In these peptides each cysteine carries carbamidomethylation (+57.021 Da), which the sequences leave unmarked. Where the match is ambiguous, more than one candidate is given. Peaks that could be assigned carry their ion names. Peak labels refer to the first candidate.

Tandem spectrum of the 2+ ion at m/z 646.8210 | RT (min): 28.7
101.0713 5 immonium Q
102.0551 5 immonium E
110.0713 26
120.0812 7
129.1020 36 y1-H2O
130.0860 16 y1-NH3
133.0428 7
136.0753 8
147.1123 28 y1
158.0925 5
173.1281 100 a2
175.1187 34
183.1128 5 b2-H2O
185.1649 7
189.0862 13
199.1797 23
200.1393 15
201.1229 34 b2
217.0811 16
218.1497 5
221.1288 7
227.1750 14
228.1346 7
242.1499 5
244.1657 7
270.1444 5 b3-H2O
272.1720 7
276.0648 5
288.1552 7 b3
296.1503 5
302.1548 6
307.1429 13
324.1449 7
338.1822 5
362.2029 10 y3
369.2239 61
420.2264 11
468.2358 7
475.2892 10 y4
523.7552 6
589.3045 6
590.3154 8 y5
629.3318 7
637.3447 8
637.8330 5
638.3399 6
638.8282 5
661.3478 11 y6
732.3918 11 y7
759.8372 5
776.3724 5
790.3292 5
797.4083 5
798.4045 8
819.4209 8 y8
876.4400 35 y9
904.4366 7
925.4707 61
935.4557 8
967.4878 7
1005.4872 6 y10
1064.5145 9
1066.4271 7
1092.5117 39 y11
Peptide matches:
1. SISEGSAADLSQK: confident
Monoisotopic mass: 1291.6256 Da; Explained intensity: 43%; Cleavages seen: 10 of 12; Observed mass: 1291.627 Da; Stretches of unproven order: S1-I2, S11-Q12

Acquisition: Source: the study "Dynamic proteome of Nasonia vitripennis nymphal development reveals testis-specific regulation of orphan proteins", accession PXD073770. Organism of origin: Nasonia vitripennis. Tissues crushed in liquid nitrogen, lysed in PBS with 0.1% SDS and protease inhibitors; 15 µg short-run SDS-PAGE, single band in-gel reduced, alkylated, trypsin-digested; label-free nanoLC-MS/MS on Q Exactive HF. The protease used was trypsin. The spectra were recorded on Q Exactive HF.